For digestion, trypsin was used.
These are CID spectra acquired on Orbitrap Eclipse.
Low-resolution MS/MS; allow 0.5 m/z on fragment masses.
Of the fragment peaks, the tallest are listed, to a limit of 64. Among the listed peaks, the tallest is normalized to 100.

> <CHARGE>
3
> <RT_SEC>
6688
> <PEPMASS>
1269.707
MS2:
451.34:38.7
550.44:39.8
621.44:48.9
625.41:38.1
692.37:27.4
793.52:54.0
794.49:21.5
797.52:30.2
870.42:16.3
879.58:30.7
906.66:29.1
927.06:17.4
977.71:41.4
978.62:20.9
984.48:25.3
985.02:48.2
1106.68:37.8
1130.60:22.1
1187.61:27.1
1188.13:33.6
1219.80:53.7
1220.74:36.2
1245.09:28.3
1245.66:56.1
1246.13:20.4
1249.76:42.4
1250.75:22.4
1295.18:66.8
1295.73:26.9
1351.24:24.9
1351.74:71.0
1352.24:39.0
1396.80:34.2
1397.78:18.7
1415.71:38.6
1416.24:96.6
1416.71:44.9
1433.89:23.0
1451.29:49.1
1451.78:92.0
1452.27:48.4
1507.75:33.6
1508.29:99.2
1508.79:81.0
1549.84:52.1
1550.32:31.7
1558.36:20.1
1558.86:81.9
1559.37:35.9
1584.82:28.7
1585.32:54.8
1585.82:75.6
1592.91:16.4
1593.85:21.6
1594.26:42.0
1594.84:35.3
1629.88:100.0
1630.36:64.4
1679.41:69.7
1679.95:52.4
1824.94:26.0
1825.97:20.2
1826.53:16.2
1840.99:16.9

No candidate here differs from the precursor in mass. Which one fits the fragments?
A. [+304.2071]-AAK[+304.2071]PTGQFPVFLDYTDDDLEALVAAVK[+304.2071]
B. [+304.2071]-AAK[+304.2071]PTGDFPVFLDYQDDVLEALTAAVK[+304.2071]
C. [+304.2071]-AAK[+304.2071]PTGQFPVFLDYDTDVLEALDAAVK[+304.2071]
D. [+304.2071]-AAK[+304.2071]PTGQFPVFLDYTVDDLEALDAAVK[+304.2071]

B

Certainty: 0.99
Ions assigned:
451.34 y1
550.44 y2
621.44 y3
625.41 b7^2+
692.37 y4
793.52 y5
794.49 y5 isotope
870.42 b11^2+
879.58 b3
906.66 y6
927.06 b12^2+
977.71 y7
978.62 y7 isotope
985.02 b13^2+
1106.68 y8
1130.60 b15^2+
1188.13 b16^2+
1219.80 y9
1220.74 y9 isotope
1245.09 b17^2+
1249.76 b7
1250.75 b7 isotope
1295.18 b18^2+
1351.24 b19^2+
1396.80 b8
1397.78 b8 isotope
1415.71 b20^2+
1416.71 y23^2+
1433.89 y11
1451.29 b21^2+
1508.29 b22^2+
1558.36 b23^2+
1584.82 b24-H2O^2+
1592.91 b10
1594.26 b24^2+